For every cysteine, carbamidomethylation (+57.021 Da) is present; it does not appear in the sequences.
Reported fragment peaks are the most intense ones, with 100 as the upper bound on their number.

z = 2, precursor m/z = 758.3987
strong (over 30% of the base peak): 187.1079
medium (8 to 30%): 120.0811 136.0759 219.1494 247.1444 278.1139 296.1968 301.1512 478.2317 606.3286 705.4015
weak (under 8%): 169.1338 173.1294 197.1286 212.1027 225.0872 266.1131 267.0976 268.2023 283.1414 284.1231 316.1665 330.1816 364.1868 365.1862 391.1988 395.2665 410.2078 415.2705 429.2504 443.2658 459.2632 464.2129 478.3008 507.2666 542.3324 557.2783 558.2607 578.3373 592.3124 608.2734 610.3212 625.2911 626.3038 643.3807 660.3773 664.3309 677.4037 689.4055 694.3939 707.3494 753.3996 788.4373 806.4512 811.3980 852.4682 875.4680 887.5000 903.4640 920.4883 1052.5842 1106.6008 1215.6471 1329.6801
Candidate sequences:
1. VFYPVVFSLYNPA 99%
PTMs: none; Calculated mass: 1514.7810 Da; Error: +1.2 ppm; Bonds covered: 8 of 12; Protein's organism: Homo sapiens; Neutral mass: 1514.783 Da; Order taken from the database: V1-F2, P4-V5, S8-L9, P12-A13
Peak identities: 187.1079 [y(2)], 301.1512 [y(3)], 464.2129 [y(4)], 664.3309 [y(6)], 811.3980 [y(7)], 247.1444 [b(2)], 410.2078 [b(3)], 606.3286 [b(5)], 705.4015 [b(6)], 852.4682 [b(7)], 1052.5842 [b(9)], 1215.6471 [b(10)], 1329.6801 [b(11)], 283.1414 [y(3)-H2O], 284.1231 [y(3)-NH3], 219.1494 [a(2)], 578.3373 [a(5)], 677.4037 [a(6)], 169.1338 [internal PV-CO], 197.1286 [internal PV], 212.1027 [internal NP], 278.1139 [internal YN], 296.1968 [internal PVV], 364.1868 [internal SLY], 391.1988 [internal LYN], 443.2658 [internal PVVF], 459.2632 [internal YPVV], 478.2317 [internal SLYN], 643.3807 [internal PVVFSL], 120.0811 [imm F], 136.0759 [imm Y]

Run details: The sample is from Homo sapiens. Fragmentation was carried out by HCD.